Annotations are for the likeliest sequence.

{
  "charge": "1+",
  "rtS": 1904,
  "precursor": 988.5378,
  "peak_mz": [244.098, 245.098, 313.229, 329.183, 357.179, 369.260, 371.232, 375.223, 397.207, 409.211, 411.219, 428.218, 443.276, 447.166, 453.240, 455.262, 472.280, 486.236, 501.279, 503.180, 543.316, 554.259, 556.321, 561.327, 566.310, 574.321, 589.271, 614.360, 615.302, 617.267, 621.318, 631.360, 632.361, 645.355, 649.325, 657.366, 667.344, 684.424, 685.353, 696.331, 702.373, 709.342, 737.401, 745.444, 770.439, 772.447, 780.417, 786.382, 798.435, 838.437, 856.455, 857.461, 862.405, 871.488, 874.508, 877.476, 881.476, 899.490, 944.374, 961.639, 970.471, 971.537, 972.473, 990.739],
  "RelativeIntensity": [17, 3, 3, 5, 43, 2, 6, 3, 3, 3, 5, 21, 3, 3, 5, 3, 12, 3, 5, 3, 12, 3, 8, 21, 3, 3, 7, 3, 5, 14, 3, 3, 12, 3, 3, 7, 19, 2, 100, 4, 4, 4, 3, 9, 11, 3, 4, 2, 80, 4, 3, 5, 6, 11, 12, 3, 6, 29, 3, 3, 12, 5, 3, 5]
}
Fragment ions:
m/z 685.35: b6
m/z 798.44: b7
m/z 357.18: b3
m/z 899.49: b8
m/z 428.22: b4
m/z 561.33: y5
m/z 667.34: b6-H2O
m/z 244.10: b2
m/z 632.36: y6
m/z 543.32: y5-H2O
m/z 472.28: int(KELT)
m/z 871.49: a8
m/z 770.44: a7
m/z 745.44: y7
m/z 556.32: b5
m/z 657.37: a6
m/z 881.48: b8-H2O
m/z 371.23: int(KEL)
m/z 971.54: precursor-NH3
m/z 329.18: a3
m/z 780.42: b7-H2O
m/z 614.36: y6-H2O
m/z 313.23: int(LAK)
m/z 245.10: b2 iso1
Leading candidate: DQLAKELTA
Confidence: 0.99
Not ruled out: none in contention
Mods: none | Precursor mass error: +6.9 ppm | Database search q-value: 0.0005 | Protein: Chromogranin-A (CHGA, P10645) | Neutral mass: 987.531 Da | Residues the ladder does not order: D1-Q2

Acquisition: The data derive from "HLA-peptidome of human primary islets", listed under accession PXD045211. The sample was obtained from Homo sapiens. Conditions of this sample: material: pancreatic islets; clinical group: non-diabetic donor; treatment: none (untreated); extract: HLA class I-bound peptides (W6/32 immunoprecipitation). Peptides analyzed as is, no protease digest. MS/MS acquired on timsTOF SCP.